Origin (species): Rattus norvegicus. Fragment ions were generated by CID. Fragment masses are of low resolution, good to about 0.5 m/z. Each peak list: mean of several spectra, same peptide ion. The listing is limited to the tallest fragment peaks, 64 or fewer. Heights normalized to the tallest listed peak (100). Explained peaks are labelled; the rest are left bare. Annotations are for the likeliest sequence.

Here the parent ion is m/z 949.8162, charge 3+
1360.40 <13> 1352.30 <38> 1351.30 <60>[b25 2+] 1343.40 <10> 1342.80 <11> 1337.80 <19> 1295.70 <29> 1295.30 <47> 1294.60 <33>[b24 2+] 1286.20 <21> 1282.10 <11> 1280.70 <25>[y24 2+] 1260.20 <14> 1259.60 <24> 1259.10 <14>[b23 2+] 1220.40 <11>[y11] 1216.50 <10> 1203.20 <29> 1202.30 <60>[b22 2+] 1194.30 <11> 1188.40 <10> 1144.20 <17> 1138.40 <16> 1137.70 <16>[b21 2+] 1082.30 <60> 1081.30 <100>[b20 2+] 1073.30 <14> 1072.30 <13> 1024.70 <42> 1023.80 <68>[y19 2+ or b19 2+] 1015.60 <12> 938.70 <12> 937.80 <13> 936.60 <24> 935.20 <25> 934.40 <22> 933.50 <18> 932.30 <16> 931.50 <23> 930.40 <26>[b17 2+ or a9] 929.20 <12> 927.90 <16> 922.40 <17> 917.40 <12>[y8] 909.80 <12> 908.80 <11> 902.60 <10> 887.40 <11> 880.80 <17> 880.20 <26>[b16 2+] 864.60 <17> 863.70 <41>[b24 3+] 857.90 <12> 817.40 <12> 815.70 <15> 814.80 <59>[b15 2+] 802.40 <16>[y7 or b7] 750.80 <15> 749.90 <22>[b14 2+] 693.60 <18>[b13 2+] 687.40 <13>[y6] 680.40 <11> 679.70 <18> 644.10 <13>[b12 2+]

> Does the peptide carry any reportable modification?
No.

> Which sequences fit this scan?
RMETRGAGVTLNVLEMTADDLENALK (0.99)

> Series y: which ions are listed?
y6, y8, y11 and y24.

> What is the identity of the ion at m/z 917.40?
The annotation at m/z 917.40 is y8, which stands for the last 8 residues (DDLENALK), charge 1+.